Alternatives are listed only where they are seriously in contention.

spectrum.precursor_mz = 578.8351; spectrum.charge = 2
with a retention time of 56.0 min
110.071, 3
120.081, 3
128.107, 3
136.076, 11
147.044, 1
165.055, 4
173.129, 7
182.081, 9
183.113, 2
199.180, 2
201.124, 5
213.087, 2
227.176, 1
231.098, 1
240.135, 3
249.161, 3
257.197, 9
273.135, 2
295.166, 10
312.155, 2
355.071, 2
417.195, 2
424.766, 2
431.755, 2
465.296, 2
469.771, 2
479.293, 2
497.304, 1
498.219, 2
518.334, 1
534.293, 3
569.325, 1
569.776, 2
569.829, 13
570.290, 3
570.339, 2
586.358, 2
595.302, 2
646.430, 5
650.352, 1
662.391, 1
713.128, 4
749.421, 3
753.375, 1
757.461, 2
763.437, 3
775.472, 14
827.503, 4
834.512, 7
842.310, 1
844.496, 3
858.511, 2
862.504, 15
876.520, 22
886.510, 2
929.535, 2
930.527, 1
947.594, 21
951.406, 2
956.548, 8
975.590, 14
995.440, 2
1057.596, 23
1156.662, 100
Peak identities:
- 136.08: Y immonium
- 173.13: a2
- 182.08: y1
- 183.11: b2-H2O
- 201.12: b2
- 295.17: y2
- 312.16: b3-H2O
- 431.76: b7++
- 469.77: y7-H2O++
- 479.29: b8-H2O++
- 518.33: internal KYIL
- 569.33: b5-NH3
- 569.83: p-H2O++
- 586.36: b5
- 749.42: b6
- 827.50: y6
- 834.51: a7
- 844.50: b7-H2O
- 862.50: b7
- 947.59: a8
- 956.55: y7
- 975.59: b8
- 1057.60: y8
- 1156.66: p
Rank 1: VTEKKYILY
Probability correct: 99%
Modified residues: none | Molecular formula: C56H89N11O15 | Monoisotopic mass: 1155.6540 Da | Share of listed intensity explained: 68% | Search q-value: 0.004 | Protein match: Probable maltase-glucoamylase 2 (MGAM2, Q2M2H8) | Taxon: Homo sapiens | Measured neutral mass: 1155.656 Da | Residues whose order the peaks leave open: none

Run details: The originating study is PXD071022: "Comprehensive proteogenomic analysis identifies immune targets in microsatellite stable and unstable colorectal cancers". This sample is of Homo sapiens origin. Sample details: material: primary tumor tissue (large intestine); clinical group: colorectal adenocarcinoma; extract: HLA class I peptides (W6/32 immunoprecipitation). Measurement was carried out with no protease digestion. Acquired on Orbitrap Ascend.